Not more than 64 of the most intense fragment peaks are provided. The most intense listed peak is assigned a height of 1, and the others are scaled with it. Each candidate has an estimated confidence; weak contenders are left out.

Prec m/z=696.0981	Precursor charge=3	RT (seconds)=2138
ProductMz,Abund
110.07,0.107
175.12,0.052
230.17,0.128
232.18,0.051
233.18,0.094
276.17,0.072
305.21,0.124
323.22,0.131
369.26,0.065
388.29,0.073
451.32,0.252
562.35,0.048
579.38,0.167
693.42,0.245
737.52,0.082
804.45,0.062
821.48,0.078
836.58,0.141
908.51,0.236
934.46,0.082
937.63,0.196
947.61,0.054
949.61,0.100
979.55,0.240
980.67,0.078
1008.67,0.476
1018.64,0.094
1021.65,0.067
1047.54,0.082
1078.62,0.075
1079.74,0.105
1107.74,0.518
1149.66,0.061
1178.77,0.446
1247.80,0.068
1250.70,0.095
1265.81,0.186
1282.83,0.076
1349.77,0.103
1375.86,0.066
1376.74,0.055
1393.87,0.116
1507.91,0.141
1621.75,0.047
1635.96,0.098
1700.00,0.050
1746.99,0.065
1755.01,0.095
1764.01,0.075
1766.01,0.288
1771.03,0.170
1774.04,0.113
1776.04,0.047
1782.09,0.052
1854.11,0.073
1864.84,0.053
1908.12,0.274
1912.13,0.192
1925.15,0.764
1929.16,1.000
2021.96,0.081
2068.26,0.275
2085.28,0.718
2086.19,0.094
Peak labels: y1+ +K(tmtpro) 451.32 | y2+ +Q 579.38 | y3+ +N 693.42 | y4+ +Q 821.48 | y5+ +S 908.51 | y6+ +A 979.55 | y7+ +V 1078.62 | y8+ +A 1149.66 | y9+ +T 1250.70 | y10+ +V 1349.77 | b1+ +(tmtpro)-K(tmtpro) 737.52 | b1++ 369.26 | b2+ +V 836.58 | b3+ +T 937.63 | b4+ +A 1008.67 | b5+ +V 1107.74 | b6+ +A 1178.77 | b7+ +S 1265.81 | b8+ +Q 1393.87 | b9+ +N 1507.91 | b10+ +Q 1635.96 | y2-NH3+ 562.35 | y4-NH3+ 804.45 | b7-H2O+ 1247.80 | b8-H2O+ 1375.86 | a4+ 980.67 | a5+ 1079.74 | whole tag 305.21
Proposed peptide: (tmtpro)-K(tmtpro)VTAVASQNQK(tmtpro)
Certainty: 99%
Modified residues: a TMTpro tag on the N-terminus, a TMTpro tag on K1 and a TMTpro tag on K11 | Chemical formula: C73[13C]21H163N19[15N]6O26 | Error: -0.1 ppm | Matched intensity: 44% | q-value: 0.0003 | Protein match: Transmembrane protein 214 (Tmem214, A1L1L2) | Residues: 92-102 | Taxon: Rattus norvegicus

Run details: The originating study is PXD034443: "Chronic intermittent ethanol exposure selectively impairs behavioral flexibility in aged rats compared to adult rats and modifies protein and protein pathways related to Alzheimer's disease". organism=Rattus norvegicus. The sample: material: hippocampus; time: aged (70 weeks old at start); tmt mix: ethanol gavage and water gavage rats; fraction: 18. Proteolysis was carried out with trypsin. MS/MS acquired on Q Exactive HF.